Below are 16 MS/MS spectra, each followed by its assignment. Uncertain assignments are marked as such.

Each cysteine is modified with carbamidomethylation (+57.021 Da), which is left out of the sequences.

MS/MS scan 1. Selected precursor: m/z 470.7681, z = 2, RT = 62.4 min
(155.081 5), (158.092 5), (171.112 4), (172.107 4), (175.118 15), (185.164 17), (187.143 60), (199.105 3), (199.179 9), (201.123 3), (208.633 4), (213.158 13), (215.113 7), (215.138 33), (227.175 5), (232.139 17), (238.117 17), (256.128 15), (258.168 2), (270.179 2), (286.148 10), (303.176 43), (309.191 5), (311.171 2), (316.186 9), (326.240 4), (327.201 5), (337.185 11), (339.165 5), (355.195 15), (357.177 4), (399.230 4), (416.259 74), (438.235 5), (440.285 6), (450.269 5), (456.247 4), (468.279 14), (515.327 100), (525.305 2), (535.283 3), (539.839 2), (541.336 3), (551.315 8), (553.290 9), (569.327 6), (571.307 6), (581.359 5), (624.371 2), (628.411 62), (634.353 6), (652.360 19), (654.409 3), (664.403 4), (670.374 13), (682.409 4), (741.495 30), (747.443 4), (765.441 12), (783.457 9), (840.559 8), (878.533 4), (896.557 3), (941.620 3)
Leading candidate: none found

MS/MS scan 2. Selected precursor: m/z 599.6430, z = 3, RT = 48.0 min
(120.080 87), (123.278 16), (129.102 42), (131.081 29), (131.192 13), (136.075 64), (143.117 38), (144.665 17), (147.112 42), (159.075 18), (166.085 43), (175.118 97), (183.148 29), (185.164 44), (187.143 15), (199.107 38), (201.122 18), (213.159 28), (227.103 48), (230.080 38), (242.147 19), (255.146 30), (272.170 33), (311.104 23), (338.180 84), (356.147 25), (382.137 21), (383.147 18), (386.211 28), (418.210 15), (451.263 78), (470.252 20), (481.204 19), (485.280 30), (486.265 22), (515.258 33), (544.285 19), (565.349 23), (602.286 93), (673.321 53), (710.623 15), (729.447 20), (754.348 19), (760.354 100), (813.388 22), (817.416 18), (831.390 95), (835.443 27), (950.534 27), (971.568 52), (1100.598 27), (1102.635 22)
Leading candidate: VLQYFTTLASASENPR
Chance of being right: 99%
Alternative assignments: none in contention
Fragment assignments: 120.080 = immonium F | 131.081 = internal AS-CO | 136.075 = immonium Y | 159.075 = internal AS | 175.118 = y1 | 185.164 = a2 | 213.159 = b2 | 242.147 = internal LQ | 255.146 = y2-NH3 | 272.170 = y2 | 386.211 = y3 | 486.265 = b4-H2O | 515.258 = y4 | 602.286 = y5 | 673.321 = y6 | 760.354 = y7 | 831.390 = y8

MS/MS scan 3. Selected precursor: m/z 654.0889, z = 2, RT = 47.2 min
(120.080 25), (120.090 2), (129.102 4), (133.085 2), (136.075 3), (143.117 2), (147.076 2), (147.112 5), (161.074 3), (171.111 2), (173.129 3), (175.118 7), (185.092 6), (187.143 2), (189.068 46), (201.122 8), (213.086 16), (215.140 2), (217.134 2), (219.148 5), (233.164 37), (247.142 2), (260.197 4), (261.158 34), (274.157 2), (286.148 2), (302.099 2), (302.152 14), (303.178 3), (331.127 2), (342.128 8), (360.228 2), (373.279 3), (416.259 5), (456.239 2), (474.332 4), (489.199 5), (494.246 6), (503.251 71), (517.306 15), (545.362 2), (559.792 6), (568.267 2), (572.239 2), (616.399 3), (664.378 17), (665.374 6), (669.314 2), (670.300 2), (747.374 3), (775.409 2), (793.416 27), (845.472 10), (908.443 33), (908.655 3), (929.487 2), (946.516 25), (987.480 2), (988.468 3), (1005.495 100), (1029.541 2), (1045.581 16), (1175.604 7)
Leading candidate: not identified

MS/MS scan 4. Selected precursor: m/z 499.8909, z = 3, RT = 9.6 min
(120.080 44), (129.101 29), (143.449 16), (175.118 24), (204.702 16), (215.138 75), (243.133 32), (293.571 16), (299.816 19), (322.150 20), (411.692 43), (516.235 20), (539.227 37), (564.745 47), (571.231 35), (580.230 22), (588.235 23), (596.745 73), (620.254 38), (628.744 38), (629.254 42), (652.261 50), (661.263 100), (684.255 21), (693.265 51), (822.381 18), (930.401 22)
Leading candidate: no peptide assigned

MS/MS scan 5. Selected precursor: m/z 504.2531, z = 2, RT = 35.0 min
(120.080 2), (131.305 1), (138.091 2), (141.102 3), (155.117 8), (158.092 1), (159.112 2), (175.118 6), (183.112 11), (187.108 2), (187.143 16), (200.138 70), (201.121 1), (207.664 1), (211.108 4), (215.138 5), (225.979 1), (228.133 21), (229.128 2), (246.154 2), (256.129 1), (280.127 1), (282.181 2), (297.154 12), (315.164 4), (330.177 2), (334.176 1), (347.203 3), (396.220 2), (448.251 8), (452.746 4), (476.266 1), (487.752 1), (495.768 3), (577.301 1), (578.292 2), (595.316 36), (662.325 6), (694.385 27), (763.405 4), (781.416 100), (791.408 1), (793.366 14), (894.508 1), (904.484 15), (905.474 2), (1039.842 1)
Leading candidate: TIMGEVMAR
Chance of being right: 85%
Alternative assignments: none in contention
Fragment assignments: 158.092 = y1-NH3 | 175.118 = y1 | 187.143 = a2 | 215.138 = b2 | 229.128 = y2-NH3 | 246.154 = y2 | 476.266 = y4 | 662.325 = y6 | 793.366 = y7

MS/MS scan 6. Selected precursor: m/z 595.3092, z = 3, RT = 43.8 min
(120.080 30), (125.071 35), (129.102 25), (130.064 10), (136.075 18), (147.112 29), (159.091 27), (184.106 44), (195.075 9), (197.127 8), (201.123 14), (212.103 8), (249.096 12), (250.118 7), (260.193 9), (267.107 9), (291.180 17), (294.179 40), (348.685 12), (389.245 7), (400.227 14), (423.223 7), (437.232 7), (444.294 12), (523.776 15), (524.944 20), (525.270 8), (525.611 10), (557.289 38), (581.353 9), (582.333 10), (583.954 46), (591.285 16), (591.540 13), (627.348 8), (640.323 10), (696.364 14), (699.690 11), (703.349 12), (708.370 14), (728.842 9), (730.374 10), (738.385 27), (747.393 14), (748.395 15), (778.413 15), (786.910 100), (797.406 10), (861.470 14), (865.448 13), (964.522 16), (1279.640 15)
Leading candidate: NPPANRPTIDVWEFK
Chance of being right: 98%
Alternative assignments: none in contention
Fragment assignments: 120.080 = immonium F | 129.102 = y1-H2O | 147.112 = y1 | 159.091 = immonium W | 184.106 = a2 | 195.075 = b2-NH3 | 212.103 = b2 | 294.179 = y2 | 423.223 = y3 | 524.944 = y13^3 | 708.370 = y5 | 738.385 = y12^2 | 747.393 = b7 | 786.910 = y13^2

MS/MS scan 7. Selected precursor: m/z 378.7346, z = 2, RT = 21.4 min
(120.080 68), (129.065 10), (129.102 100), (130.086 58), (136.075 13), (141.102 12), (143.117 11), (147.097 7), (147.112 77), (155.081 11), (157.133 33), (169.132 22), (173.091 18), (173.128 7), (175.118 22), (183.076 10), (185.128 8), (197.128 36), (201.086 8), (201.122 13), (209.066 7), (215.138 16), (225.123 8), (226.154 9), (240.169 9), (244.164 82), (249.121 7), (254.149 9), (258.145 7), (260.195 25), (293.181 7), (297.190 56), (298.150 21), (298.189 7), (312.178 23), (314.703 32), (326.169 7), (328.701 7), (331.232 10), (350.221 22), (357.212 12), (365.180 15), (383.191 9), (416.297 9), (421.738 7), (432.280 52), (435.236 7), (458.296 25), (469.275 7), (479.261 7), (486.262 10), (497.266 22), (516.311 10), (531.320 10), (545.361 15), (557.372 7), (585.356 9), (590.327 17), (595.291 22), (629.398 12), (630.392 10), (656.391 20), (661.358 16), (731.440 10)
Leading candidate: no confident match

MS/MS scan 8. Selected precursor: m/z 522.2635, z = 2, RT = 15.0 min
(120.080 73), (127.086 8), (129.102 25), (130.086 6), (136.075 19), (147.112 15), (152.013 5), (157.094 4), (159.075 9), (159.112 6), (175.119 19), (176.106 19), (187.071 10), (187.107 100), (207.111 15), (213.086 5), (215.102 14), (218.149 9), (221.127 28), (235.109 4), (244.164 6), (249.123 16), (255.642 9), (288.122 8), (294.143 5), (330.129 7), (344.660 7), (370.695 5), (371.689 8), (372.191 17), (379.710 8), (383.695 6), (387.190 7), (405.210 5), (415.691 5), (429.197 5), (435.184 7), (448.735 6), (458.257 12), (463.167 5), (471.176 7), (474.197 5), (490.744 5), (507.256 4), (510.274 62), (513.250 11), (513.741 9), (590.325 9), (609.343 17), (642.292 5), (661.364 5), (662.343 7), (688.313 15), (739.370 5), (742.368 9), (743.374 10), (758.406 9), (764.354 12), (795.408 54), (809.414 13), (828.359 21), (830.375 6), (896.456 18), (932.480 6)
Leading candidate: FTGEVPHTR
Chance of being right: 45%
Alternative assignments: none in contention
Fragment assignments: 120.080 = immonium F | 175.119 = y1 | 221.127 = a2 | 249.123 = b2 | 255.642 = y4^2 | 435.184 = b4 | 448.735 = y8^2 | 510.274 = y4 | 609.343 = y5 | 795.408 = y7 | 896.456 = y8

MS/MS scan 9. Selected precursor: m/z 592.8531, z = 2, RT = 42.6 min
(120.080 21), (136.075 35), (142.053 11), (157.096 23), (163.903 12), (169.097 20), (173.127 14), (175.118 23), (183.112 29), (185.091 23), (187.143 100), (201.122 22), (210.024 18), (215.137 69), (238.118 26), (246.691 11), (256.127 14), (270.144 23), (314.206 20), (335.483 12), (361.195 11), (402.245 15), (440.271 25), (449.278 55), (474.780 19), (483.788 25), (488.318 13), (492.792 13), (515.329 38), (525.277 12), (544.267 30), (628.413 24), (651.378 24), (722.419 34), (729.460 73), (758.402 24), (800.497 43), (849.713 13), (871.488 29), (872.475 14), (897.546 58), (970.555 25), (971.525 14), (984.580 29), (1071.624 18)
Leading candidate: LTVKPDEKVR
Chance of being right: 45%
Alternative assignments: none in contention
Fragment assignments: 175.118 = y1 | 187.143 = a2 | 215.137 = b2 | 314.206 = b3 | 871.488 = y7 | 970.555 = y8 | 1071.624 = y9

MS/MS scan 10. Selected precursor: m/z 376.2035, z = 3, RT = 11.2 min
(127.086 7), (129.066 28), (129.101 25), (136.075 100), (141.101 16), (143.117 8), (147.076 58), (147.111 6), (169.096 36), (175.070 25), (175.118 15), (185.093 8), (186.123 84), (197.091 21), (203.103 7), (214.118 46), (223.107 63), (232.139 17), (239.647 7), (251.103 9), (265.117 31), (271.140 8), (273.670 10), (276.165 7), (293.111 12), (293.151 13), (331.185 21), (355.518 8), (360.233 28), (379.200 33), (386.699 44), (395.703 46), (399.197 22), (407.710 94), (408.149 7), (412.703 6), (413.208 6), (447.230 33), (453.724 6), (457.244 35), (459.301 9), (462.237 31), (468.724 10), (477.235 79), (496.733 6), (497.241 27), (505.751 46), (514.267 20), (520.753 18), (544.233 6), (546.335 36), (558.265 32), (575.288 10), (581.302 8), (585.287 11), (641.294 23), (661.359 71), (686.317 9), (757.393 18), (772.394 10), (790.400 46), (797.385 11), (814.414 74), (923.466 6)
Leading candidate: unknown

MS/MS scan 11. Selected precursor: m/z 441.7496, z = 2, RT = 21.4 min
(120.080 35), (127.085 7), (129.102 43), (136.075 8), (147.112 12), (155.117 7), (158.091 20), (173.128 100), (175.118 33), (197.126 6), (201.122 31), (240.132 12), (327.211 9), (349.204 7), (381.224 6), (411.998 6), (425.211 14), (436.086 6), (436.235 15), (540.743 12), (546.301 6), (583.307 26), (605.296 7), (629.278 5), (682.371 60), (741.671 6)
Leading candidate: TVVFSTTK
Chance of being right: 95%
Alternative assignments: none in contention
Fragment assignments: 120.080 = immonium F | 129.102 = y1-H2O | 147.112 = y1 | 173.128 = a2 | 201.122 = b2 | 349.204 = y3 | 436.235 = y4 | 583.307 = y5 | 682.371 = y6

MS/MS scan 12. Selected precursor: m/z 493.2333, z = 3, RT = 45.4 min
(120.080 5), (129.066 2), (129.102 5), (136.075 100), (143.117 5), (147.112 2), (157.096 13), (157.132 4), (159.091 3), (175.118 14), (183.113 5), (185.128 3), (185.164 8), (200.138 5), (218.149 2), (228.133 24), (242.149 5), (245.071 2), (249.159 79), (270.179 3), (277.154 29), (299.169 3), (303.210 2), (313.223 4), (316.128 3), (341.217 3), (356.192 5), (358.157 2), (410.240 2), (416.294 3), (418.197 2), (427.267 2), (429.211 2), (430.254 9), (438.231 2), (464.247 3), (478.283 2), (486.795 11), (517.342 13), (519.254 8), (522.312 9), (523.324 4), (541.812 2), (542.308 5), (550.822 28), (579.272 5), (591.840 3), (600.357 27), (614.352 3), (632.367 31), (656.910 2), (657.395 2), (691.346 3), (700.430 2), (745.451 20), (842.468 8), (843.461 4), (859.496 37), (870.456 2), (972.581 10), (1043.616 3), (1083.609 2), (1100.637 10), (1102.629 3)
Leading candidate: not identified

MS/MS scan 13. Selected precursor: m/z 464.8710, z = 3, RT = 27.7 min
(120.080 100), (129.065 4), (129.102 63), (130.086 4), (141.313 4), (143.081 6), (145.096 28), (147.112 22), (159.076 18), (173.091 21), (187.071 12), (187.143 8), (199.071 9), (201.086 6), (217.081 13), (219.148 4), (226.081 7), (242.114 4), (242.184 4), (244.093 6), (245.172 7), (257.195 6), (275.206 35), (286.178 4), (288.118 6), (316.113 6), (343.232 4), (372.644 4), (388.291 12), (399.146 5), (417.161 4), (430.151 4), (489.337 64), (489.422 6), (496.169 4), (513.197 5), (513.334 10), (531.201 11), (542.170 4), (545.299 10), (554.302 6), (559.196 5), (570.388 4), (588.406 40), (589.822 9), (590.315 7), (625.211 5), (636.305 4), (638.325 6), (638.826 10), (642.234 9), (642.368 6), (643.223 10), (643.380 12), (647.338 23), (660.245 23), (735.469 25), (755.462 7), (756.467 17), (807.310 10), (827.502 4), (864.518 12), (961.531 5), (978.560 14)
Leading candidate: no confident match

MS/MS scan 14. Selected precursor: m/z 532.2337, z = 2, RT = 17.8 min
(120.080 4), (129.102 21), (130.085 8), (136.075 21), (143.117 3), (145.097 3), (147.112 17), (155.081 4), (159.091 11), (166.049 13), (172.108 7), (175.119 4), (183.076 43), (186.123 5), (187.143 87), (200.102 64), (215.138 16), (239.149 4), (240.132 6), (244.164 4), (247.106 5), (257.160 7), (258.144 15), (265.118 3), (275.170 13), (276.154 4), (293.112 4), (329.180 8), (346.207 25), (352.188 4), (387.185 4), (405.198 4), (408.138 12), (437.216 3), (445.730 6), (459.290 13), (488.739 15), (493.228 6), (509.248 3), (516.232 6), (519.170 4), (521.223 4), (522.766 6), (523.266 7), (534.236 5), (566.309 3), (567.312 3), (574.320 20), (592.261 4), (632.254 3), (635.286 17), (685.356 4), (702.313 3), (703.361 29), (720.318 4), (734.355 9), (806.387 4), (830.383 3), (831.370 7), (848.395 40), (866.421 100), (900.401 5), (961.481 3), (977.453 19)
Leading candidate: YGGGGYGGYGR
Chance of being right: 35%
Alternative assignments: none in contention
Fragment assignments: 136.075 = immonium Y | 175.119 = y1 | 509.248 = y5 | 900.401 = y10

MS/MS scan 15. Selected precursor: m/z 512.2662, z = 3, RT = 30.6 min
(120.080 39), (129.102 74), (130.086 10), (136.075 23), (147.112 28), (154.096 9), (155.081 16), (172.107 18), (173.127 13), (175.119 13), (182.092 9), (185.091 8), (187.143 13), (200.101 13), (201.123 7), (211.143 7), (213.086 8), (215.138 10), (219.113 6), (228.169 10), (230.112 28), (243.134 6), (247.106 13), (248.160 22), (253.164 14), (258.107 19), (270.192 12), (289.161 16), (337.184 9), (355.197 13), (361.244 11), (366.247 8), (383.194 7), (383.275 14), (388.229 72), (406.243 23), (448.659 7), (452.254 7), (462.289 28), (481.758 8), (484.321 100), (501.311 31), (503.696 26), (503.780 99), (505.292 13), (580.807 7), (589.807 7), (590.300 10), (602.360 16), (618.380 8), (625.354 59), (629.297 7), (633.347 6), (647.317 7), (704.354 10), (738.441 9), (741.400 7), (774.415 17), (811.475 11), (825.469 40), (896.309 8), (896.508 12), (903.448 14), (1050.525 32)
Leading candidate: no confident match

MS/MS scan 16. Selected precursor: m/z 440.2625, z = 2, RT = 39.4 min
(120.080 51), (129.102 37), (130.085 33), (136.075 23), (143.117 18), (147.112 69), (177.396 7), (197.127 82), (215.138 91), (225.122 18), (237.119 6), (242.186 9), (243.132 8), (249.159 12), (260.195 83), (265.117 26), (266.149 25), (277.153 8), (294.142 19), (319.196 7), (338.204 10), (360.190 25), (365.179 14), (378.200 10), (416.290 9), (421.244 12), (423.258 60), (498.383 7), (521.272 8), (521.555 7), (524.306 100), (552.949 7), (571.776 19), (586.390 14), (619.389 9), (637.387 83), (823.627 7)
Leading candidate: ELLTYLK
Chance of being right: 90%
Alternative assignments: none in contention
Fragment assignments: 129.102 = y1-H2O | 130.085 = y1-NH3 | 136.075 = immonium Y | 147.112 = y1 | 215.138 = a2 | 225.122 = b2-H2O | 237.119 = internal TY-CO | 242.186 = y2-H2O | 243.132 = b2 | 249.159 = internal YL-CO | 260.195 = y2 | 265.117 = internal TY | 277.153 = internal YL | 319.196 = y5^2 | 338.204 = b3-H2O | 360.190 = internal LTY-H2O | 378.200 = internal LTY | 423.258 = y3 | 524.306 = y4 | 637.387 = y5

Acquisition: Derived from Caenorhabditis elegans. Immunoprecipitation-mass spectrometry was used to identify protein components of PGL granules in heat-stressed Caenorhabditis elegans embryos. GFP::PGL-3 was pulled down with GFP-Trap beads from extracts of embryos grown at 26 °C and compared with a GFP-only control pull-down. Recorded for this sample: material: embryos; treatment: heat stress (26 °C); extract: GFP-Trap immunoprecipitation. Proteins were digested with trypsin. How were the spectra acquired? On Orbitrap Exploris 480, using HCD.